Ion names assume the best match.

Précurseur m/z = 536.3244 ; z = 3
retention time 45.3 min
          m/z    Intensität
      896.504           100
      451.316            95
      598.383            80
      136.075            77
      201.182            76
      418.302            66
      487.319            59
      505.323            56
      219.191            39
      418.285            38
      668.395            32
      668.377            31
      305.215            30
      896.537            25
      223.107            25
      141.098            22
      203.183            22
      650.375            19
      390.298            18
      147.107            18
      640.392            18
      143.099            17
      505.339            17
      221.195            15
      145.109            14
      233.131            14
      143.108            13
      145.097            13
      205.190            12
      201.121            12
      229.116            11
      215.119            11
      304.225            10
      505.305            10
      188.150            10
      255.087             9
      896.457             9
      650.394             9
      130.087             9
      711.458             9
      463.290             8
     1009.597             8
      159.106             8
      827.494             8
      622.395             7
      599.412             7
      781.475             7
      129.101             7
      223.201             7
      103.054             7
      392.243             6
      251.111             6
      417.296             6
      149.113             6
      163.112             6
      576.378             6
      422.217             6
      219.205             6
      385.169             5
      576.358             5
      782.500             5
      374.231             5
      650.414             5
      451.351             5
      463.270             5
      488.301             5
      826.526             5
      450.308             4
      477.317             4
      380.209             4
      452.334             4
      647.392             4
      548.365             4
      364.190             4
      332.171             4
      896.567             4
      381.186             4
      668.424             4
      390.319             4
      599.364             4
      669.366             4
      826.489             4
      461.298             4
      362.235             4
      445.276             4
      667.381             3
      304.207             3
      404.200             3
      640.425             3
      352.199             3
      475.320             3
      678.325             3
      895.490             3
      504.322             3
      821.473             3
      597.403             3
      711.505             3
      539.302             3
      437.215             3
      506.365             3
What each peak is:
Imm-Y: 136.075
int(LD-CO): 201.121
int(LD): 229.116
whole tag: 305.215
a1: 390.298
b1: 418.302
y1: 451.316
y5-H2O++: 461.298
b2-H2O: 487.319
b2: 505.323
y2: 598.383
a3: 640.392
b3-H2O: 650.375
b3: 668.395
y3: 711.458
b4: 781.475
y4: 826.489
b5: 896.504
b6: 1009.597
Call: [iTRAQ8plex]-ISYLDIFK[iTRAQ8plex] (prob. 0.99)
Precursor mass error: -4.8 ppm; Intensity explained: 48%; Backbone bonds with an ion: 7 of 7; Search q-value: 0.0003; Precursor neutral mass: 1605.951 Da; Order taken from the database: none

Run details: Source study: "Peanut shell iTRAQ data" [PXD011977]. Species sampled: Arachis hypogaea. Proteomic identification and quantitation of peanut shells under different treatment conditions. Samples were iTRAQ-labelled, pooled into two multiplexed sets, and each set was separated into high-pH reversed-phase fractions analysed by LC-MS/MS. Experimental condition: run type: fraction series; material: shell; extract: high-pH reversed-phase peptide fraction; itraq channels: mixed treatment conditions. Protein cleavage by trypsin. Instrument of acquisition: TripleTOF 5600.